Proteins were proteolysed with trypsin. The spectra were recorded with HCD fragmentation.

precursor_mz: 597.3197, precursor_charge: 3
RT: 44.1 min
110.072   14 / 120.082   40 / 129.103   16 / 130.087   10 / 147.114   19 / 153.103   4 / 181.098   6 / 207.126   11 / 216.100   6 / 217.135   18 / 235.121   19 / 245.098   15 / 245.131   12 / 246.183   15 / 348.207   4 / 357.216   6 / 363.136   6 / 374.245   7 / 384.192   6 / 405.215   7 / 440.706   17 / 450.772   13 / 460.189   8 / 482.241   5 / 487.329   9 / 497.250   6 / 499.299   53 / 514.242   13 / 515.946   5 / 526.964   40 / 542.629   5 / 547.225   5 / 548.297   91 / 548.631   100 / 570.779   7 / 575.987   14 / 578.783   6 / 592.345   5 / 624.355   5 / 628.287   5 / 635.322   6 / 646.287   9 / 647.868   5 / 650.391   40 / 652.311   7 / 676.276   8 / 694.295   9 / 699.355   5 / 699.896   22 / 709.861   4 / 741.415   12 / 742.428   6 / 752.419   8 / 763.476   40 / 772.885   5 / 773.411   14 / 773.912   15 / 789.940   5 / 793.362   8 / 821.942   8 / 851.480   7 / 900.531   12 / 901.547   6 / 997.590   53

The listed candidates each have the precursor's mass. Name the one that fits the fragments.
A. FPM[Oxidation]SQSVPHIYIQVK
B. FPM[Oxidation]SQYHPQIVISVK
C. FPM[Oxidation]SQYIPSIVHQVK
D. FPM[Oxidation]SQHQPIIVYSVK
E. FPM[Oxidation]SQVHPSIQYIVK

Choice A (FPM[Oxidation]SQSVPHIYIQVK). Counting the matched b and y ions gives 21 for A, 8 for B, 9 for C, 8 for D and 12 for E.

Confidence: very strong
Assignments:
Imm-H	110.072
Imm-F	120.082
y1-H2O	129.103
y1-NH3	130.087
y1	147.114
PH-CO internal	207.126
SQ internal	216.100
a2	217.135
PH internal	235.121
PM[Oxidation] internal	245.098
b2	245.131
y2	246.183
PHI internal	348.207
y3-NH3	357.216
M[Oxidation]SQ internal	363.136
y3	374.245
YIQ internal	405.215
y7++	450.772
PM[Oxidation]SQ internal	460.189
y4	487.329
y8++	499.299
b9++	514.242
y13+++	515.946
PM[Oxidation]SQS internal	547.225
y14+++	548.297
y14+++ isotope	548.631
b10++	570.779
precursor-CH4SO+++	575.987
y10++	592.345
PHIYI internal	624.355
PM[Oxidation]SQSV internal	646.287
y11-NH3++	647.868
y5	650.391
b11++	652.311
b6-H2O	676.276
b6	694.295
y12++	699.896
y13-CH4SO++	741.415
PHIYIQ internal	752.419
y6	763.476
b13++	772.885
y13++	773.411
y13++ isotope	773.912
y14-CH4SO++	789.940
b7	793.362
y14++	821.942
y7	900.531
y8	997.590